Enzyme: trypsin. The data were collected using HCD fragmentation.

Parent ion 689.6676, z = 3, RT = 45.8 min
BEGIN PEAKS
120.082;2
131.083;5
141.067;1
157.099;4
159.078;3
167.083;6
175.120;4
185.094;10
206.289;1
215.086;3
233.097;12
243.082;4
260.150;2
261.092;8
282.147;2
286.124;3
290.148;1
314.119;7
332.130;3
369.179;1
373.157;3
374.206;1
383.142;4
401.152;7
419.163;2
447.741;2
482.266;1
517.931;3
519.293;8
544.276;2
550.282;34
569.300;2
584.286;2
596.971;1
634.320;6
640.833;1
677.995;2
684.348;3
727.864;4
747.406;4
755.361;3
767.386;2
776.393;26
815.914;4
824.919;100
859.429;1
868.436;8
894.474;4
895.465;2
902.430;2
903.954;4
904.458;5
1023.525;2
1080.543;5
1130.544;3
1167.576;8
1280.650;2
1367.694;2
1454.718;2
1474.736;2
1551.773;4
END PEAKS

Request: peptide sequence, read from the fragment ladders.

The neutral mass is 2065.981 Da for the 3+ precursor at m/z 689.6676.

We read the y series from the C-terminus, starting from water plus a proton (19.018):
y1 175.120: +156.102 = R
y2 290.148: +115.028 = D
y4 519.293: +229.145 = a gap (could be K + T, in either order)
y5 634.320: +115.027 = D
y6 747.406: +113.086 = L/I
y7 894.474: +147.068 = F
y8 1023.525: +129.051 = E
y9 1080.543: +57.018 = G
y10 1167.576: +87.033 = S
y11 1280.650: +113.074 = L/I
y12 1367.694: +87.044 = S
y13 1454.718: +87.024 = S
y14 1551.773: +97.055 = P
MH+ - last y ion: 515.22 = unidentified residues

b ions read from the N-terminal end; the starting point is a proton (1.007):
b2 261.092: +260.085 = a gap (could be E + M, in either order)
b3 332.130: +71.038 = A
b4 419.163: +87.033 = S

Joining the ladders at b 419.163 and y 1551.773: 97.06 = P

That gives <gap 260.085>ASPPSSLSGEFLD<gap 229.145>DR; these steps do not settle the rest. Each L may be isoleucine.

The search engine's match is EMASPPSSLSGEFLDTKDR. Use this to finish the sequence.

260.085 = EM (calculated 260.083)
229.145 = TK (calculated 229.143)
Its calculated mass is 2065.963 Da, and the precursor gives 2065.981.

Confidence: 99%
Fragment matches: [(120.082, "Imm-F"), (131.083, "int. AS-CO"), (141.067, "int. AS-H2O"), (157.099, "int. SP-CO"), (159.078, "int. AS"), (167.083, "int. SP-H2O"), (175.120, "y1"), (185.094, "int. SP"), (233.097, "a2"), (243.082, "b2-H2O"), (260.150, "y4 2+"), (261.092, "b2"), (282.147, "int. SPP"), (290.148, "y2"), (314.119, "b3-H2O"), (332.130, "b3"), (369.179, "int. SPPS"), (374.206, "y6 2+"), (401.152, "b4-H2O"), (419.163, "b4"), (447.741, "y7 2+"), (482.266, "int. PPSSL"), (519.293, "y4"), (569.300, "int. PPSSLS"), (584.286, "y10 2+"), (634.320, "y5"), (640.833, "y11 2+"), (684.348, "y12 2+"), (727.864, "y13 2+"), (747.406, "y6"), (767.386, "y14-H2O 2+"), (776.393, "y14 2+"), (815.914, "y15-H2O 2+"), (824.919, "y15 2+"), (859.429, "y16-H2O 2+"), (868.436, "y16 2+"), (894.474, "y7"), (903.954, "y17 2+"), (904.458, "y17 2+ iso1"), (1023.525, "y8"), (1080.543, "y9"), (1167.576, "y10"), (1280.650, "y11"), (1367.694, "y12"), (1454.718, "y13"), (1551.773, "y14")]